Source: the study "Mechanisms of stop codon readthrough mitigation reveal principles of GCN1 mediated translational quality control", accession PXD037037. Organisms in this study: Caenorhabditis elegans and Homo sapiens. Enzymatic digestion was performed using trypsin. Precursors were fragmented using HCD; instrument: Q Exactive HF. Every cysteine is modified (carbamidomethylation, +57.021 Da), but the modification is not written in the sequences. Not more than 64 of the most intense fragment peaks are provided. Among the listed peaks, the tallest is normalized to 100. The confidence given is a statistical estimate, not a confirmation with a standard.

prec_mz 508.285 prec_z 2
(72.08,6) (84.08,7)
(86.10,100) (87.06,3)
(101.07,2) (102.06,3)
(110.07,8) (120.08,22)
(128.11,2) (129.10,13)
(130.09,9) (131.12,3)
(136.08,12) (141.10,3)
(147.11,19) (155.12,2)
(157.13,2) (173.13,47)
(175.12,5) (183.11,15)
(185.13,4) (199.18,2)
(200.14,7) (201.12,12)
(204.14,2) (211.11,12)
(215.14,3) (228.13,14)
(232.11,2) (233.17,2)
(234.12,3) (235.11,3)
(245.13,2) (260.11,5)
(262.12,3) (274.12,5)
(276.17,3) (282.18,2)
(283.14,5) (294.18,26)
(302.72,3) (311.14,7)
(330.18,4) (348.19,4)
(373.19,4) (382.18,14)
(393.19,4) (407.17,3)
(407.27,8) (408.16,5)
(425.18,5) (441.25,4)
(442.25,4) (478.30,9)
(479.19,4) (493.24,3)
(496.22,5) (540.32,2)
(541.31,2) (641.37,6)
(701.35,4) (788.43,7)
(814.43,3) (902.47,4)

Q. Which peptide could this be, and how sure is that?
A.
* LNFYALFK 99%

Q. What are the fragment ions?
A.
84.08	imm K-NH3
86.10	imm L/I
87.06	imm N
120.08	imm F
129.10	y1-H2O
130.09	y1-NH3
136.08	imm Y
147.11	y1
157.13	internal-AL-CO
185.13	internal-AL
200.14	a2
211.11	b2-NH3
228.13	b2
234.12	internal-NF-CO
235.11	internal-YA
262.12	internal-NF
276.17	y2-H2O
283.14	internal-FY-CO
294.18	y2
311.14	internal-FY
348.19	internal-YAL
382.18	internal-FYA
407.27	y3
425.18	internal-NFY
478.30	y4
496.22	internal-NFYA
641.37	y5
788.43	y6

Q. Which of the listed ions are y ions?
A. y1, y2, y3, y4, y5 and y6.

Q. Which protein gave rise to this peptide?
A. ACB domain-containing protein (maa-1, Q9XTZ5, Caenorhabditis elegans), residues 28 to 35.

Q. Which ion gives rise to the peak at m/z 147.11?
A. The ion at m/z 147.11 is y1, corresponding to the last residue (K), charge 1+.